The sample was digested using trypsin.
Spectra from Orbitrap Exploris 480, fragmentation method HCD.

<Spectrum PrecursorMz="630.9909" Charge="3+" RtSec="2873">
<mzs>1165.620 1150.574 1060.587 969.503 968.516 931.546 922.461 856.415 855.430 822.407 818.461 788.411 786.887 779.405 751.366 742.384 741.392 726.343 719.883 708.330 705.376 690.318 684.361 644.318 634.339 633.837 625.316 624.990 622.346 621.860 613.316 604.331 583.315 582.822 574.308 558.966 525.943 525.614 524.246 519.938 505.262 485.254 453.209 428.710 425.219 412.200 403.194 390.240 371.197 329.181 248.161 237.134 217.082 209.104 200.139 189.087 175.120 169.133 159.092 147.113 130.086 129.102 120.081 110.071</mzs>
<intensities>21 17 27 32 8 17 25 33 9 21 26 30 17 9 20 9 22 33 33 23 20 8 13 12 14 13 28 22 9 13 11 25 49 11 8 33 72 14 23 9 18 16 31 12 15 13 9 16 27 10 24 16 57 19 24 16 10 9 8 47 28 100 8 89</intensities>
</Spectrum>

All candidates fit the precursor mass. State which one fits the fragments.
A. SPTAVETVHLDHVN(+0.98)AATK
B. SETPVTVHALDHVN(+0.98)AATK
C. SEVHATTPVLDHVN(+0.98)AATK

C (SEVHATTPVLDHVN(+0.98)AATK). Match counts for b and y ions: 17 for A, 18 for B and 28 for C.

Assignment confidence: 0.99
Fragment ions: 110.071 = imm. H, 129.102 = y1-H2O, 130.086 = y1-NH3, 147.113 = y1, 189.087 = a2, 209.104 = internal HA, 217.082 = b2, 237.134 = internal VH, 248.161 = y2, 371.197 = y7++, 390.240 = y4, 403.194 = b8-H2O++, 412.200 = b8++, 428.710 = y8++, 453.209 = b4, 485.254 = y9++, 505.262 = y5, 524.246 = b5, 525.943 = y15+++, 558.966 = y16+++, 574.308 = y11-H2O++, 583.315 = y11++, 604.331 = y6, 624.990 = parent-H2O+++, 625.316 = parent-NH3+++, 633.837 = y12++, 634.339 = y12++ iso1, 644.318 = b12++, 684.361 = y13++, 708.330 = b7-H2O, 719.883 = y14++, 726.343 = b7, 741.392 = y7, 751.366 = b14++, 779.405 = y15-H2O++, 786.887 = b15++, 788.411 = y15++, 822.407 = b16++, 856.415 = y8, 922.461 = b9, 969.503 = y9, 1150.574 = b11, 1165.620 = y11